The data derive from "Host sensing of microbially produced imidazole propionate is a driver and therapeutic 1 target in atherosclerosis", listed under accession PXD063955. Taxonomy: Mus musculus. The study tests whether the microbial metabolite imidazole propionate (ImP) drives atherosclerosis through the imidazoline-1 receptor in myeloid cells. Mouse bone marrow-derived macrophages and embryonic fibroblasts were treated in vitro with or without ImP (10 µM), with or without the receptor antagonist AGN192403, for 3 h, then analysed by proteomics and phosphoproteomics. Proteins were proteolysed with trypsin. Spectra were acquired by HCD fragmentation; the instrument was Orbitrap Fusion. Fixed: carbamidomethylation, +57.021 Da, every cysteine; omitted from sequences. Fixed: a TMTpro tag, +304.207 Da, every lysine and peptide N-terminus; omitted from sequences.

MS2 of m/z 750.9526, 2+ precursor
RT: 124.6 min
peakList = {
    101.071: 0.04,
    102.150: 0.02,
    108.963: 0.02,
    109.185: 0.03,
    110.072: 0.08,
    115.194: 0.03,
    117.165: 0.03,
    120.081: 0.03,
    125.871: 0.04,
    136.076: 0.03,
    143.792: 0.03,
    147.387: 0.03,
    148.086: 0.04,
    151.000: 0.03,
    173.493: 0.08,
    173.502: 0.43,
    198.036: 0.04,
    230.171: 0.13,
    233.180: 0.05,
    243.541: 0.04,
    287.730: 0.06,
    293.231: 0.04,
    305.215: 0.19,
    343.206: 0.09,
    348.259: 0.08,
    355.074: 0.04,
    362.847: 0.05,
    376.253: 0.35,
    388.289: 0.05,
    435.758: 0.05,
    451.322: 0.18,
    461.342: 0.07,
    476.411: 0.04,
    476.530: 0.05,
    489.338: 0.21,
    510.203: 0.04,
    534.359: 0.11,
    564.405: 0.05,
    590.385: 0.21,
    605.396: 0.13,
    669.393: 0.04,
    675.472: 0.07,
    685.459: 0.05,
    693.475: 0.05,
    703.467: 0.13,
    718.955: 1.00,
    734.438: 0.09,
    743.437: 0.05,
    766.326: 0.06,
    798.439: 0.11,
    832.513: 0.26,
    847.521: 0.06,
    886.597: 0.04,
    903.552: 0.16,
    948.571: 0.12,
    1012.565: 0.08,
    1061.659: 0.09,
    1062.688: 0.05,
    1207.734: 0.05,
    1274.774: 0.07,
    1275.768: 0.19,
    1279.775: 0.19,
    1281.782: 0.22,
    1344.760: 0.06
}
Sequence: AITIEAM(ox)K
Probability: 0.99
Other possibilities: nothing close
PTMs: oxidation on M7
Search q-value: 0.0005
Measured neutral mass: 1499.891 Da
Cleavage: one end was not made by the enzyme
Residues whose order the peaks leave open: none
Annotated peaks:
451.322,y1
669.393,y3
798.439,y4
1012.565,y6
376.253,b1
489.338,b2
590.385,b3
703.467,b4
832.513,b5
903.552,b6
534.359,y2-CH4SO
605.396,y3-CH4SO
734.438,y4-CH4SO
847.521,y5-CH4SO
948.571,y6-CH4SO
1061.659,y7-CH4SO
685.459,b4-H2O
348.259,a1
461.342,a2
675.472,a4
718.955,prec-CH4SO(2+)
305.215,cleaved tag